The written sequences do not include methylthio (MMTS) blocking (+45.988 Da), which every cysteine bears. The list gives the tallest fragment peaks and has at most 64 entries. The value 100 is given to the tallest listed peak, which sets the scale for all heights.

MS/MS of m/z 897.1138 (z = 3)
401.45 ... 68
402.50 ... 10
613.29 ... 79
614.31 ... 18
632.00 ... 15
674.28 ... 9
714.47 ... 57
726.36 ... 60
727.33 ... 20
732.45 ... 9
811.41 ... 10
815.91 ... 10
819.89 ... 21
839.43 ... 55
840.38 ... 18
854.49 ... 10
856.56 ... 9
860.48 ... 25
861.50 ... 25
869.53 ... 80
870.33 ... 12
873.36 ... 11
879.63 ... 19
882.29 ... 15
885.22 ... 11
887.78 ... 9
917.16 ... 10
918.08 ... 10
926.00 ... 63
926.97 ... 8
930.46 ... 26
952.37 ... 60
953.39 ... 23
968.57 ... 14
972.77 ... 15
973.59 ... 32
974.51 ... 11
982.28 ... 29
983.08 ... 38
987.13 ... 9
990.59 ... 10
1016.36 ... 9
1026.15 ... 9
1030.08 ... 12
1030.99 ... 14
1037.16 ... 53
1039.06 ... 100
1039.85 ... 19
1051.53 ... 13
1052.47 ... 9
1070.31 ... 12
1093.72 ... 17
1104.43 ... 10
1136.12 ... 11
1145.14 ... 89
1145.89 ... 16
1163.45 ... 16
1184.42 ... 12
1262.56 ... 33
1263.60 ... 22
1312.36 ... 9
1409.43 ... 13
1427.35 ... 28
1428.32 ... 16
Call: (ac)-SDMQIGAHSTNKDPNVLLLPDPER
Estimated confidence: almost certain
Mods: acetylation on the N-terminus | Monoisotopic mass: 2688.3177 Da | Precursor mass error: +0.7 ppm | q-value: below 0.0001 | Taxon: Bemisia tabaci | Precursor neutral mass: 2688.320 Da | Stretches of unproven order: S1-D2, M3-Q4, A7-H8, S9-T10, K12-D13, P14-N15, P20-D21, P22-R24
Identified fragments: y3 = 401.45 | y3 isotope = 402.50 | y5 = 613.29 | y5 isotope = 614.31 | y11++ = 632.00 | b6 = 674.28 | b13++ = 714.47 | y6 = 726.36 | y6 isotope = 727.33 | y22+++ = 815.91 | b15++ = 819.89 | y7 = 839.43 | y7 isotope = 840.38 | b16++ = 869.53 | b8 = 882.29 | b17++ = 926.00 | y8 = 952.37 | y8 isotope = 953.39 | b19-H2O++ = 1030.08 | y19++ = 1037.16 | b19++ = 1039.06 | y9 = 1051.53 | y9 isotope = 1052.47 | b10 = 1070.31 | y20++ = 1093.72 | b21-H2O++ = 1136.12 | b21++ = 1145.14 | b11 = 1184.42 | y11 = 1262.56 | y11 isotope = 1263.60

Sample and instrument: Origin (species): Bemisia tabaci. Sample conditions: material: whole adult insects; medium: cotton seedlings. enzyme=trypsin. MS used: LTQ Orbitrap Velos. MS2 resolution: low (0.5 m/z tolerance).